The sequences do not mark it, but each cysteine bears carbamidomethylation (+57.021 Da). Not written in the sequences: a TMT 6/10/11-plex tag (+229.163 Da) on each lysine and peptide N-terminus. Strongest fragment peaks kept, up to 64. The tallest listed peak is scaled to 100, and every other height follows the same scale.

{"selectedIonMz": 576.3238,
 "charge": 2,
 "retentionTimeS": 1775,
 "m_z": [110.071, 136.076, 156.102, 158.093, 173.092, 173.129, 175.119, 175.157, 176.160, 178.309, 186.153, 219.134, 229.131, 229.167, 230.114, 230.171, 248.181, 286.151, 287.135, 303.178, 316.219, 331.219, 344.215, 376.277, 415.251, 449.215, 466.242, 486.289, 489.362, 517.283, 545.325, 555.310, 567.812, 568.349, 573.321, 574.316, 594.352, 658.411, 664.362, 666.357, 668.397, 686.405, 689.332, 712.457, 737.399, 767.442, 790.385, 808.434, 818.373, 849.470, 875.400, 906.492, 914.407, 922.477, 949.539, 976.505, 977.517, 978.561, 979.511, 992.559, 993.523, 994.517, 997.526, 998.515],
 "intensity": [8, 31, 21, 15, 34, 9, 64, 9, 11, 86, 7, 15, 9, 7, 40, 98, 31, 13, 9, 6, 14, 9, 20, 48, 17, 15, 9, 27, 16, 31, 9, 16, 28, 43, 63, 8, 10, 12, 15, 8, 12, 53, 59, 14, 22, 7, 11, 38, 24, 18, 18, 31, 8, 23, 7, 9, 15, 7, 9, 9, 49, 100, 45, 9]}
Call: NAASIYGAR, 99%
Mods: only the fixed ones | Calculated mass: 1150.6298 Da | Mass error: +2.9 ppm | Explained intensity: 45% | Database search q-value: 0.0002 | Observed mass: 1150.633 Da | Order taken from the database: none
Interpreted peaks: 136.076 Y immonium, 158.093 y_1-NH3, 175.119 y_1, 229.131 y_2-NH3, 230.114 int AAS, 230.171 whole tag, 286.151 y_3-NH3, 303.178 y_3, 316.219 a_1, 344.215 b_1, 415.251 b_2, 449.215 y_4-NH3, 466.242 y_4, 486.289 b_3, 545.325 a_4, 555.310 b_4-H2O, 567.812 p-NH3^2+, 573.321 b_4, 658.411 a_5, 666.357 y_6, 668.397 b_5-H2O, 686.405 b_5, 737.399 y_7, 808.434 y_8, 849.470 b_6, 906.492 b_7

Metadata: Organism: Arabidopsis thaliana. Experimental condition: strain: Col-4; material: seedlings; genotype: wild type; medium: half-strength Murashige and Skoog, 1% sucrose, agar; fraction: 5. Digestion of the proteins employed trypsin. Run on Orbitrap Fusion Lumos, fragmented with HCD.